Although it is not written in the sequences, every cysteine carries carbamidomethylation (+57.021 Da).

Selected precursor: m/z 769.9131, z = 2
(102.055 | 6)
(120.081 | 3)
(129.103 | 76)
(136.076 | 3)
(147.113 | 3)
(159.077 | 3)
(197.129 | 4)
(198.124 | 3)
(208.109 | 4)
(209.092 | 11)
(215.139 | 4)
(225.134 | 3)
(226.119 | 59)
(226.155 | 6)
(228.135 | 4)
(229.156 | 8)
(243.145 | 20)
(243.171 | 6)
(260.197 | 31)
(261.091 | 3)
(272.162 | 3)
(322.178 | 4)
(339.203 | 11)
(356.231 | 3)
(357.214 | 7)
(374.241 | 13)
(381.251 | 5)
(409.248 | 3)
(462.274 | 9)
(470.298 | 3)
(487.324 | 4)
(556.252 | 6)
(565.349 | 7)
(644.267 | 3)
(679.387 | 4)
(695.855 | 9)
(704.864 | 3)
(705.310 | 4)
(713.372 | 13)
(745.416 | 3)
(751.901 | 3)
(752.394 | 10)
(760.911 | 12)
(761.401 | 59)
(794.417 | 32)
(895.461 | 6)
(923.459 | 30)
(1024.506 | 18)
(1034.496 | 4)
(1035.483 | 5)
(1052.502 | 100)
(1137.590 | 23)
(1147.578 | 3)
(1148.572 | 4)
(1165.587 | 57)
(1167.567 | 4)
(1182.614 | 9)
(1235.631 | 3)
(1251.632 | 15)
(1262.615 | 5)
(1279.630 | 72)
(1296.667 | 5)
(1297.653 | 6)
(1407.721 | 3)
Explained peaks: 102.055 immonium E, 197.129 a2+, 228.135 internal LN, 243.145 internal NK, 243.171 y2-NH3+, 260.197 y2+, 356.231 y3-H2O+, 357.214 y3-NH3+, 374.241 y3+, 381.251 a4+, 409.248 b4+, 470.298 y4-NH3+, 487.324 y4+, 565.349 b5+, 679.387 b6+, 695.855 b12-NH3++, 745.416 y6+, 760.911 prec-H2O++, 761.401 prec-NH3++, 794.417 b7+, 895.461 a8+, 923.459 b8+, 1024.506 a9+, 1034.496 b9-H2O+, 1035.483 b9-NH3+, 1052.502 b9+, 1137.590 a10+, 1147.578 b10-H2O+, 1148.572 b10-H2O+ M+1, 1165.587 b10+, 1251.632 a11+, 1279.630 b11+, 1407.721 b12+
Rank 1: [-17.0265]-QLAIRNDEELNKL - high, 99%
PTMs: cyclisation to pyroglutamate on the N-terminus
Elemental formula: C66H111N19O23
Calculated monoisotopic mass: 1537.8100 Da
Mass error: +1.1 ppm
Intensity explained: 66%
Bonds covered: 9 of 12
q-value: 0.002
Measured neutral mass: 1537.812 Da
Residues whose order the peaks leave open: Q1-I4

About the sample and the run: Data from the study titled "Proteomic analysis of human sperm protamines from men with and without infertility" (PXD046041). organism=Homo sapiens. Hypotonic sperm lysis, reduction/alkylation, HCl acid extraction and TCA precipitation of protamines; SDS-PAGE protamine 1/2 bands digested with trypsin, chymotrypsin or elastase; nanoLC C18 30 min gradient, Orbitrap Fusion Lumos data-dependent MS/MS. Conditions of this sample: material: sperm; extract: acid-extracted protamines, gel bands of protamine 1 and 2. Protein cleavage by chymotrypsin. Measurements were performed with Orbitrap Fusion Lumos as the instrument.